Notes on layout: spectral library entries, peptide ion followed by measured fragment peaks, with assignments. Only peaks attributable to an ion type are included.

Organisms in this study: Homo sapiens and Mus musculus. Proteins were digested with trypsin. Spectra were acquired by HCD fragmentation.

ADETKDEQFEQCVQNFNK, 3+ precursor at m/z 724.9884
120.081	79	immonium F
129.102	100	y_1-H2O
147.112	11	y_1
159.076	15	a_2
187.071	26	b_2
261.156	14	y_2
522.266	18	y_4
633.303	11	y_5-NH3
650.326	20	y_5
749.394	23	y_6
789.325	12	b_7
852.402	44	y_7
917.383	39	b_8
963.437	22	y_8-NH3
980.461	31	y_8
1064.453	13	b_9
1109.500	16	y_9
1193.489	10	b_10
Confidence in the match: secure